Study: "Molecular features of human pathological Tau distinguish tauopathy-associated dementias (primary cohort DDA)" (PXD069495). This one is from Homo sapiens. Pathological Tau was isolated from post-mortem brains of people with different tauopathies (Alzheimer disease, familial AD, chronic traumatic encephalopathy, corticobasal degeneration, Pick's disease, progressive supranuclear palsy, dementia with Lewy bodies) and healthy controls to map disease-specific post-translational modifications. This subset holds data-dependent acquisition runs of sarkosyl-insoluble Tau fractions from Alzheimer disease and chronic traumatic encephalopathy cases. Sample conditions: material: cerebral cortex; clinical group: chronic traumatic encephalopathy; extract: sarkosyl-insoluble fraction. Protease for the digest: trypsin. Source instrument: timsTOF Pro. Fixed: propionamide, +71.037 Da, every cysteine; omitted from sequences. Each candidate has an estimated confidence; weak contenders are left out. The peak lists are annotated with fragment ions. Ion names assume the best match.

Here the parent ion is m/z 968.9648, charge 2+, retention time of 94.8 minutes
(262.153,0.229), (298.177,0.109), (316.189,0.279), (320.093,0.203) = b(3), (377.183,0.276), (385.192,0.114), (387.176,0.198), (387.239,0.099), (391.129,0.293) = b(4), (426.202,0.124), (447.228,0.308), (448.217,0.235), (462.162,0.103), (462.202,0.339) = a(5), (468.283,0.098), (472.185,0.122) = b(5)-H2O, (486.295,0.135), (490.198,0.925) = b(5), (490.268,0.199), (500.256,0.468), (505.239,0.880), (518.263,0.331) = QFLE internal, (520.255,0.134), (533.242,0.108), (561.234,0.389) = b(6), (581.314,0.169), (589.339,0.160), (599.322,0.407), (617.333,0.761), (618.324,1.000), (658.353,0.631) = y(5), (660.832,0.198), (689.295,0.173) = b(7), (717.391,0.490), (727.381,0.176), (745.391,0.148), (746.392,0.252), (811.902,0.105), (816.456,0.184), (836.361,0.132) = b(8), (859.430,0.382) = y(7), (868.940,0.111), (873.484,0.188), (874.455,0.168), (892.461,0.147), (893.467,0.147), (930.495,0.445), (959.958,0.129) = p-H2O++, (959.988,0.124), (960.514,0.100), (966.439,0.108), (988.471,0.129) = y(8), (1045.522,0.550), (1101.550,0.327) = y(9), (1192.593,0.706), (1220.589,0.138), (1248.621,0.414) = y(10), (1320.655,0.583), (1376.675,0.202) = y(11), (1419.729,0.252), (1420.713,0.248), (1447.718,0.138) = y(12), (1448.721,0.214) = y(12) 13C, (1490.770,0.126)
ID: N[Deamidated]GM[Oxidation]AVAQFLESNPWVEK
Conf.: 95%
PTMs: deamidation on N1 and oxidation on M3
Elemental formula: C86H129N21O28S
Theoretical neutral mass: 1935.9037 Da
Matched intensity: 31%
Bonds covered: 9 of 16
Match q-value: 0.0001
Protein's organism: Homo sapiens
Observed mass: 1935.915 Da